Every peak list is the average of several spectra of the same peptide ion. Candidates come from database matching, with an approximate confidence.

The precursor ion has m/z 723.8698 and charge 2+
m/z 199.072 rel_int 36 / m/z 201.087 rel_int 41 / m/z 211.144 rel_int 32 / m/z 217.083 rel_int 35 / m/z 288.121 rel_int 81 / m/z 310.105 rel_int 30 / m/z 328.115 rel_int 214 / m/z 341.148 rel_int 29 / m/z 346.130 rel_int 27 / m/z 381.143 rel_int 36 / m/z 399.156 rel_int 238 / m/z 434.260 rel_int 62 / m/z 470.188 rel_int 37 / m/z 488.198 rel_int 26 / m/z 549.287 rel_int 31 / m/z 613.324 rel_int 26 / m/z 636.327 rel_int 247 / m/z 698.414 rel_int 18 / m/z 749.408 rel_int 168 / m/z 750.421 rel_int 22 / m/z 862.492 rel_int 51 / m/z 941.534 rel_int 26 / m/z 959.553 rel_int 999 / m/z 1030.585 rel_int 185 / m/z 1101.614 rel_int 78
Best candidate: ESEAAPLISDSLSK, confident, 99%
Modified residues: none; Molecular formula: C61H103N15O25; Intensity explained: 96%; Bond coverage: 9 of 13; Stretches of unproven order: E1-S2, S11-K14
Fragment matches: 199.072 [b2-H2O], 201.087 [int. EA], 211.144 [int. PL], 217.083 [b2], 288.121 [int. SEA], 328.115 [b3-H2O], 346.130 [b3], 399.156 [b4-H2O], 434.260 [y4], 470.188 [b5-H2O], 488.198 [b5], 549.287 [y5], 613.324 [int. PLISDS], 636.327 [y6], 749.408 [y7], 750.421 [y7 isotope], 862.492 [y8], 941.534 [y9-H2O], 959.553 [y9], 1030.585 [y10], 1101.614 [y11]

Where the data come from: Material from Zea mays was analysed. Fragmentation: CID.